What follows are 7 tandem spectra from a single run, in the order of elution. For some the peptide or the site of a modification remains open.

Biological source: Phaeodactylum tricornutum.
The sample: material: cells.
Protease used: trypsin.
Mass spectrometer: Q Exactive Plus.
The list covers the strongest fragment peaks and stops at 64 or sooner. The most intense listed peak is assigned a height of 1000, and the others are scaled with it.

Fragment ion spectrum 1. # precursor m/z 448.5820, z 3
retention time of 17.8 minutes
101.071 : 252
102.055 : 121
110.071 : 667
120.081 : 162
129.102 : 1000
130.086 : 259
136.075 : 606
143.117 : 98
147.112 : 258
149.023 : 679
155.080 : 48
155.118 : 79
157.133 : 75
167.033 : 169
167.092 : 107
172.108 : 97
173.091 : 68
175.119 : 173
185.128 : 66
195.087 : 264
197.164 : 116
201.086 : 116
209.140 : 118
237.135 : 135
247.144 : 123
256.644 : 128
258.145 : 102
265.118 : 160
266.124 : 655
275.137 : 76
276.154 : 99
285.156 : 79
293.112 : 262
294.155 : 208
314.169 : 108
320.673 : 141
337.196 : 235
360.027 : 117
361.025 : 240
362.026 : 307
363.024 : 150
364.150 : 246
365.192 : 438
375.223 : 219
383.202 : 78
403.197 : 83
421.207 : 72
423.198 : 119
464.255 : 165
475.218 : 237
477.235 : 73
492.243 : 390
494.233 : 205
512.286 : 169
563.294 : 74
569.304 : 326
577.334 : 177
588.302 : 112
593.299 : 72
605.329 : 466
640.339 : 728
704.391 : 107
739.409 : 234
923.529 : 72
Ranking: {"KVPEWVPWFR": "75%"}
Fragment annotation: [(175.119, "y1"), (605.329, "y4"), (704.391, "y5"), (640.339, "b5"), (320.673, "b5²⁺"), (739.409, "b6"), (588.302, "y4-NH3"), (102.055, "immonium E"), (120.081, "immonium F")]

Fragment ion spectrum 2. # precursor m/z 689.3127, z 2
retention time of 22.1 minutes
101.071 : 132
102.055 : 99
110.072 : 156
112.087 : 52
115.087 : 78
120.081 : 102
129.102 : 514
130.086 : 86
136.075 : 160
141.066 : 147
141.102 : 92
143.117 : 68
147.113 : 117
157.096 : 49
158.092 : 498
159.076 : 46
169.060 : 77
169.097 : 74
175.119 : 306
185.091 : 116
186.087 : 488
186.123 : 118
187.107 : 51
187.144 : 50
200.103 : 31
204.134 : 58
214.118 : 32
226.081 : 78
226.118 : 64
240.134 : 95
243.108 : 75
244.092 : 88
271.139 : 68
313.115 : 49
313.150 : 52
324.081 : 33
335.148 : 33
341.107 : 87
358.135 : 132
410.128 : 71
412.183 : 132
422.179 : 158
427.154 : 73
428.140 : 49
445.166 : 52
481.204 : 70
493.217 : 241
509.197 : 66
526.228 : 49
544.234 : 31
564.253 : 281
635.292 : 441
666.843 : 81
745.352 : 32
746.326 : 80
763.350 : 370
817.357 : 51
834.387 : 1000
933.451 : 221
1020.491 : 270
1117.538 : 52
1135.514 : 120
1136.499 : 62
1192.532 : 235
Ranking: {"NAGDSVAQAAASC(+57.02)R": "99%"}
Monoisotopic mass: 1376.6103 Da
Error: +0.4 ppm
Protein match: Uncharacterized protein (PTTT1_LOCUS9768, A0A8J9SQS5)
Residues: 127-140
Order not shown by the fragments: N1-A2
Fragment annotation: [(175.119, "y1"), (335.148, "y2"), (422.179, "y3"), (493.217, "y4"), (564.253, "y5"), (635.292, "y6"), (763.350, "y7"), (834.387, "y8"), (933.451, "y9"), (1020.491, "y10"), (1135.514, "y11"), (1192.532, "y12"), (186.087, "b2"), (243.108, "b3"), (358.135, "b4"), (445.166, "b5"), (544.234, "b6"), (746.326, "y7-NH3"), (817.357, "y8-NH3"), (169.060, "b2-NH3"), (226.081, "b3-NH3"), (341.107, "b4-NH3"), (427.154, "b5-H2O"), (428.140, "b5-NH3"), (526.228, "b6-H2O"), (158.092, "a2"), (141.066, "int AS-H2O"), (159.076, "int AS"), (169.097, "int SV-H2O"), (187.107, "int SV"), (200.103, "int AQ"), (214.118, "int AAA"), (244.092, "int AGD"), (271.139, "int AQA"), (101.071, "immonium Q"), (112.087, "immonium R-NH3")]

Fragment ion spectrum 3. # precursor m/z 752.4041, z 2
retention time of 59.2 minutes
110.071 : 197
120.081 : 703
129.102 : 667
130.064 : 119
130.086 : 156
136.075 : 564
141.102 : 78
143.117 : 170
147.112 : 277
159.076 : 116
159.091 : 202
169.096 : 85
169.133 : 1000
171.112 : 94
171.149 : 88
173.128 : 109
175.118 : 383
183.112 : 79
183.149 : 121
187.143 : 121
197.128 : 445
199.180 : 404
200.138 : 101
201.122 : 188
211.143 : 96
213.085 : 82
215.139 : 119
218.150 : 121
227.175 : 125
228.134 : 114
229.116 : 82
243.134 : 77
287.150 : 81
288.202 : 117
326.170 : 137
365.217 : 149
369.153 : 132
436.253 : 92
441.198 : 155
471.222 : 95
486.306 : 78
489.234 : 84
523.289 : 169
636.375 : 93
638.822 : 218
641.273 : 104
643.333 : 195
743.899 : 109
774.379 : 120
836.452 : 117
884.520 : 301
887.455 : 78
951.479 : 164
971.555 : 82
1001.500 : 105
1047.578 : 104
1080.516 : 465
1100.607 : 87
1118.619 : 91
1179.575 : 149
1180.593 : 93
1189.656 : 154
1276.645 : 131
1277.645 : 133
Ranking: {"QWAAYGEVLPTIR": "99%"}
Monoisotopic mass: 1502.7882 Da
Error: +3.6 ppm
Protein match: Peroxisomal bifunctional enzyme (FAO1, B7GB36)
Residues: 218-230
Order not shown by the fragments: Q1-W2, G6-L9, P10-T11
Fragment annotation: [(175.118, "y1"), (288.202, "y2"), (486.306, "y4"), (884.520, "y8"), (1047.578, "y9"), (1118.619, "y10"), (1189.656, "y11"), (1100.607, "y10-H2O"), (369.153, "b3-NH3"), (287.150, "a2"), (136.075, "immonium Y"), (159.091, "immonium W")]

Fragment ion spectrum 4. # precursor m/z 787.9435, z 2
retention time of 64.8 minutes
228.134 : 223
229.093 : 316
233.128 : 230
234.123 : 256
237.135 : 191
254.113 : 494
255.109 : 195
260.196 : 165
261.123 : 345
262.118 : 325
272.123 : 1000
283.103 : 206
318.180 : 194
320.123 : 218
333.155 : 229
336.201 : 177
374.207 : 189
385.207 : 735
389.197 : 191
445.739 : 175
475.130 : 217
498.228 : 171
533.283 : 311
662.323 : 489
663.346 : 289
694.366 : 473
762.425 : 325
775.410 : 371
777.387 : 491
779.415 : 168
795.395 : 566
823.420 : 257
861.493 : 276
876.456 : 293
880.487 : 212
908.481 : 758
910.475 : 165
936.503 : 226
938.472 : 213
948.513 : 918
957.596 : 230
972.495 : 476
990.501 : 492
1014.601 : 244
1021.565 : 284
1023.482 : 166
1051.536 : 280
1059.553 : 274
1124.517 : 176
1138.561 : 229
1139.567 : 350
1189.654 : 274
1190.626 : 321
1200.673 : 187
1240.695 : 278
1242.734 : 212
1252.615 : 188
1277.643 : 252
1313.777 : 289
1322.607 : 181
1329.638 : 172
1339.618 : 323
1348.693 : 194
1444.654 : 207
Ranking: {"NFAADVVKLEEIVK": "60%"}
Fragment annotation: [(957.596, "y8"), (1242.734, "y11"), (262.118, "b2"), (333.155, "b3"), (234.123, "a2")]

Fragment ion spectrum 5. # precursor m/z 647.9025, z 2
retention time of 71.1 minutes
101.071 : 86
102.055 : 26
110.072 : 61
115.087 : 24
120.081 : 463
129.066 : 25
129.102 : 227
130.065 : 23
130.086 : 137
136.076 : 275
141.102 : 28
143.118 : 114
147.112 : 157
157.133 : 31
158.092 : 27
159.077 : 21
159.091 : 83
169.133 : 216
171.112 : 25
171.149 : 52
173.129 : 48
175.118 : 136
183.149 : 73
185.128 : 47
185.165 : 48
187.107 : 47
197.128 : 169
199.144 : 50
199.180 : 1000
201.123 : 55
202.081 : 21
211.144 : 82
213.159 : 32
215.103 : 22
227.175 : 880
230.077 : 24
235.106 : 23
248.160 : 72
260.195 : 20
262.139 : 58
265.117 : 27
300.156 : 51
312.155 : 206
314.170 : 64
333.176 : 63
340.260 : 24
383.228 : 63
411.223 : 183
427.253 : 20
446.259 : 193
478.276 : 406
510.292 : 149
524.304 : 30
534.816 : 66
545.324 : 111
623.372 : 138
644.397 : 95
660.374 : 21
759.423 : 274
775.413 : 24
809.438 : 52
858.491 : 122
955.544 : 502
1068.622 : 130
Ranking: {"LILPVDVVLADK": "99%"}
Monoisotopic mass: 1293.7908 Da
Error: -0.3 ppm
Protein match: Phosphoglycerate kinase (PGK2, Q9LLY5)
Residues: 312-323
Order not shown by the fragments: none
Fragment annotation: [(147.112, "y1"), (262.139, "y2"), (333.176, "y3"), (446.259, "y4"), (545.324, "y5"), (644.397, "y6"), (759.423, "y7"), (858.491, "y8"), (955.544, "y9"), (478.276, "y9²⁺"), (1068.622, "y10"), (534.816, "y10²⁺"), (227.175, "b2"), (340.260, "b3"), (129.102, "y1-H2O"), (130.086, "y1-NH3"), (199.180, "a2"), (157.133, "int LA-CO"), (169.133, "int PV-CO"), (171.149, "int VV-CO"), (183.149, "int LP-CO"), (185.128, "int LA"), (185.165, "int VL-CO"), (187.107, "int VD-CO"), (197.128, "int PV"), (199.144, "int VV"), (211.144, "int LP"), (213.159, "int VL"), (215.103, "int VD"), (300.156, "int LAD"), (312.155, "int PVD"), (314.170, "int VDV"), (411.223, "int PVDV"), (427.253, "int DVVL"), (510.292, "int PVDVV"), (623.372, "int PVDVVL")]

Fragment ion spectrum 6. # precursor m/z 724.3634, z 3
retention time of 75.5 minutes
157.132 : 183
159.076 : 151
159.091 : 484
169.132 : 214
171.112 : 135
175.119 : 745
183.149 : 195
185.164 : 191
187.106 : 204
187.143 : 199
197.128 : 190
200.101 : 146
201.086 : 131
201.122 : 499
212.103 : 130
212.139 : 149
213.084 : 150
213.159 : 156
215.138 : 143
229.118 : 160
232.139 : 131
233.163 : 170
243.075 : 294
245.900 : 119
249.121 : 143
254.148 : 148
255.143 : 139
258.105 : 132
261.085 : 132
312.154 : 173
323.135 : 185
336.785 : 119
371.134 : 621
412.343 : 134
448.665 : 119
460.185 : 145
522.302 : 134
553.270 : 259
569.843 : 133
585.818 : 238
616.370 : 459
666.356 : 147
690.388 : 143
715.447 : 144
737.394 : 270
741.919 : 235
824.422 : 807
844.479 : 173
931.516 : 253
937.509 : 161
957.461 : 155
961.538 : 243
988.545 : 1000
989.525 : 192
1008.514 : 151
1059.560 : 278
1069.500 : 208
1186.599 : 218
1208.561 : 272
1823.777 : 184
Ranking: {"AEDRDVGSVASFISALSFGSR": "90%"}
Monoisotopic mass: 2170.0655 Da
Error: +1.3 ppm
Protein match: dihydropteroate synthase (PTTT1_LOCUS37899, A0A8J9X7K3)
Residues: 146-166
Order not shown by the fragments: A1-E2, D3-F12, S17-S20
Fragment annotation: [(175.119, "y1"), (553.270, "y5"), (666.356, "y6"), (737.394, "y7"), (824.422, "y8"), (937.509, "y9"), (201.086, "b2"), (1069.500, "b11-H2O")]

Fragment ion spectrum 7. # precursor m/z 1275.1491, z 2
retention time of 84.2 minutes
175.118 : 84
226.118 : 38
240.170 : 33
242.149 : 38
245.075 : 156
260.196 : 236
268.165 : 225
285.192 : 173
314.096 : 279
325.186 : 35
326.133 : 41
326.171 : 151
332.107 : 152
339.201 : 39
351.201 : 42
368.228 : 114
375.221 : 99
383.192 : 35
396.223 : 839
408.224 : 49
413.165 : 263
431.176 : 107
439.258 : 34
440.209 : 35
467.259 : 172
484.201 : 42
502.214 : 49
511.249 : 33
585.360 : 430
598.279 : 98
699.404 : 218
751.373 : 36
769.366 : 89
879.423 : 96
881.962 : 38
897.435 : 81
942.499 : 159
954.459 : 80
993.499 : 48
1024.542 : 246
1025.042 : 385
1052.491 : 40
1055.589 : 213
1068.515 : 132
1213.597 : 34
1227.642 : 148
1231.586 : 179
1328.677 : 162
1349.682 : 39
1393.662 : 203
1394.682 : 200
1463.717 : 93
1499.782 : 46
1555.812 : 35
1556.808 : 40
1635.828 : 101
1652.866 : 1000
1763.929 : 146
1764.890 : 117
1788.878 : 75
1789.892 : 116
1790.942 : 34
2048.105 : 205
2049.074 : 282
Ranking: {"DESVAPGLQPGGLTGDLGWNPLDIK": "99%"}
Monoisotopic mass: 2548.2809 Da
Error: +1.1 ppm
Protein match: Uncharacterized protein (PTTT1_LOCUS32895, A0A8J9X8U2)
Residues: 176-200
Order not shown by the fragments: D1-E2, P6-L8, G11-L13, G15-D16, G18-W19, P21-L22, I24-K25
Fragment annotation: [(260.196, "y2"), (375.221, "y3"), (585.360, "y5"), (699.404, "y6"), (942.499, "y8"), (1055.589, "y9"), (1227.642, "y11"), (1328.677, "y12"), (1555.812, "y15"), (1652.866, "y16"), (2048.105, "y20"), (1024.542, "y20²⁺"), (245.075, "b2"), (332.107, "b3"), (431.176, "b4"), (502.214, "b5"), (769.366, "b8"), (897.435, "b9"), (1635.828, "y16-NH3"), (1763.929, "y17-NH3"), (881.962, "y17-H2O²⁺"), (314.096, "b3-H2O"), (413.165, "b4-H2O"), (484.201, "b5-H2O"), (751.373, "b8-H2O"), (879.423, "b9-H2O"), (226.118, "int QP"), (242.149, "int LQ"), (268.165, "int VAP"), (325.186, "int NPL"), (326.171, "int PLD"), (339.201, "int LQP"), (396.223, "int PGLQ"), (439.258, "int PLDI"), (1025.042, "y20²⁺+i"), (1556.808, "y15+i")]